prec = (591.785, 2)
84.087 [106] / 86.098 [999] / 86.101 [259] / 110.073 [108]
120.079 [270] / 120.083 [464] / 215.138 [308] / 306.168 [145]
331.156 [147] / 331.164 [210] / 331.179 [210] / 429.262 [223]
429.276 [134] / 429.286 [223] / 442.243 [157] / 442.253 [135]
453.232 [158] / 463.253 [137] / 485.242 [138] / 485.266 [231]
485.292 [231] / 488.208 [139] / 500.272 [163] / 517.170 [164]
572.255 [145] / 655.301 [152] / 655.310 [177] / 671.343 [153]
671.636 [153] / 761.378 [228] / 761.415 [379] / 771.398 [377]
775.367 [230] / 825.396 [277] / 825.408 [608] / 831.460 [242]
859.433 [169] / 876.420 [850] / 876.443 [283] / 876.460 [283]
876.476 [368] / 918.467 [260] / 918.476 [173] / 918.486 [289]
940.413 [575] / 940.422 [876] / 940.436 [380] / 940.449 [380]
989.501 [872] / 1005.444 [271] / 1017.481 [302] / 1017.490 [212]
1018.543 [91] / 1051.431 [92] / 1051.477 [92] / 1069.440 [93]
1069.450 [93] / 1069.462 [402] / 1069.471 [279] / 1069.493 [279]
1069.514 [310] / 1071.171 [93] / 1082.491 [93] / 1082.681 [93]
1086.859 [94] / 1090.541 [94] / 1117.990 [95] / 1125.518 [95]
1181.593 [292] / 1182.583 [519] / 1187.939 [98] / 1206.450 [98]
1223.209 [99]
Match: LEDGIRM(ox)WF [near certain]
Mods: oxidation on M7; Chemical formula: C54H79N13O15S; Intensity explained: 18%; Cleavages seen: 5 of 8; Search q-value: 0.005; From protein: Surfeit locus protein 4 (SURF4, O15260); Protein positions: 38-46; Observed mass: 1181.555 Da
Labelled peaks:
y4	655.301
y6	825.408
y7	940.436
y8	1069.471
b8	1017.481
y8-H2O	1051.477
a2	215.138
Imm-L/I	86.098
Imm-F	120.079

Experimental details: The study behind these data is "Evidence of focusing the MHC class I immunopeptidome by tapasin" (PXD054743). Biological source: Homo sapiens. Sample details: strain: LCL 721.220; material: B-lymphoblast cell line; genotype: HLA-B*44:05 W147A mutant with tapasin; extract: MHC class I immunoaffinity purified peptides, acid eluted; fraction: 1. Sample preparation did not include digestion with a protease. Which instrument? TripleTOF 5600.